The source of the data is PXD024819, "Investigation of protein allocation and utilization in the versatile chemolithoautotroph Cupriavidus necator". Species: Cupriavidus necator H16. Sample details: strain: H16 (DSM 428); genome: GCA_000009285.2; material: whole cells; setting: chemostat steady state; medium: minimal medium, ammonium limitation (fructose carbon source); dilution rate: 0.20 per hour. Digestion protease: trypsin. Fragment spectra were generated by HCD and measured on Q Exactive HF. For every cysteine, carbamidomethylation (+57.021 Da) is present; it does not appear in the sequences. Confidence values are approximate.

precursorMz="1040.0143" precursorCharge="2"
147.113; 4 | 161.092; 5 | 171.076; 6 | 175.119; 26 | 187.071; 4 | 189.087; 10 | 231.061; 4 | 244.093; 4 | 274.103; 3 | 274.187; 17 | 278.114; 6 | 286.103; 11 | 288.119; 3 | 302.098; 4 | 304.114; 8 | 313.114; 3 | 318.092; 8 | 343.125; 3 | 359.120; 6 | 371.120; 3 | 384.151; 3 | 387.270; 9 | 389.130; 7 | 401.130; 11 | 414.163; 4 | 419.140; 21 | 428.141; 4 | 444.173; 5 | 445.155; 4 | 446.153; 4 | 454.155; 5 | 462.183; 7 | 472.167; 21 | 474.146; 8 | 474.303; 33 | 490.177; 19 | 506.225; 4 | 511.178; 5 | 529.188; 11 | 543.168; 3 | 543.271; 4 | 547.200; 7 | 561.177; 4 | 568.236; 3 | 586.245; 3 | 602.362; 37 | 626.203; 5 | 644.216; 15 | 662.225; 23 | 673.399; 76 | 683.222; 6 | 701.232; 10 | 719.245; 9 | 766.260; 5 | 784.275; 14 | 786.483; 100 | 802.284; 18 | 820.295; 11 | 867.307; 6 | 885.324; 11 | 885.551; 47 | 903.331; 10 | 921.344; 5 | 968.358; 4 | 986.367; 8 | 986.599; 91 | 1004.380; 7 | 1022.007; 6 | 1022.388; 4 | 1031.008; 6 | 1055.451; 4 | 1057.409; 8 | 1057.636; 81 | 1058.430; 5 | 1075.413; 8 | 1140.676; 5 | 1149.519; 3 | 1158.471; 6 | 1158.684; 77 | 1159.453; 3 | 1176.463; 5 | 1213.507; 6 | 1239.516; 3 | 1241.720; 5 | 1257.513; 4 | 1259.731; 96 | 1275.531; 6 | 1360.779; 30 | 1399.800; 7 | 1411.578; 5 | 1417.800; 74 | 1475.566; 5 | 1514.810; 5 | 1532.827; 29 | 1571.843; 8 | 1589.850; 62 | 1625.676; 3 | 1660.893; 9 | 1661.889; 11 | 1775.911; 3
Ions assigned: 175.119 y(1)+ +R, 274.187 y(2)+ +V, 387.270 y(3)+ +I, 474.303 y(4)+ +S, 602.362 y(5)+ +Q, 673.399 y(6)+ +A, 786.483 y(7)+ +L, 885.551 y(8)+ +V, 986.599 y(9)+ +T, 1057.636 y(10)+ +A, 1158.684 y(11)+ +T, 1259.731 y(12)+ +T, 1360.779 y(13)+ +T, 1417.800 y(14)+ +G, 1532.827 y(15)+ +D, 1589.850 y(16)+ +G, 1660.893 y(17)+ +A, 1775.911 y(18)+ +N[Deamidated], 189.087 b(2)+ +TS, 304.114 b(3)+ +D, 419.140 b(4)+ +N[Deamidated], 490.177 b(5)+ +A, 547.200 b(6)+ +G, 662.225 b(7)+ +D, 719.245 b(8)+ +G, 820.295 b(9)+ +T, 921.344 b(10)+ +T, 1022.388 b(11)+ +T, 1140.676 y(11)-H2O+, 1241.720 y(12)-H2O+, 1399.800 y(14)-H2O+, 1514.810 y(15)-H2O+, 1571.843 y(16)-H2O+, 171.076 b(2)-H2O+, 286.103 b(3)-H2O+, 401.130 b(4)-H2O+, 472.167 b(5)-H2O+, 529.188 b(6)-H2O+, 644.216 b(7)-H2O+, 701.232 b(8)-H2O+, 802.284 b(9)-H2O+, 903.331 b(10)-H2O+, 1004.380 b(11)-H2O+, 1075.413 b(12)-H2O+, 1176.463 b(13)-H2O+, 1275.531 b(14)-H2O+, 161.092 a(2)+, 462.183 a(5)+, 1031.008 precursor-H2O++, 187.071 int(N[Deamidated]A), 231.061 int(DN[Deamidated]), 244.093 int(N[Deamidated]AG), 274.103 int(DGT), 302.098 int(DN[Deamidated]A), 318.092 int(SDN[Deamidated]), 359.120 int(DN[Deamidated]AG), 389.130 int(SDN[Deamidated]A), 1661.889 y(17)+ isotope
Sequence: TSDN[Deamidated]AGDGTTTATVLAQSIVR
Assignment confidence: high
Mods: deamidation on N4
Calculated monoisotopic mass: 2078.0128 Da
Intensity explained: 86%
Bonds covered: 19 of 20
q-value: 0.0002
Measured neutral mass: 2078.014 Da
Stretches of unproven order: T1-S2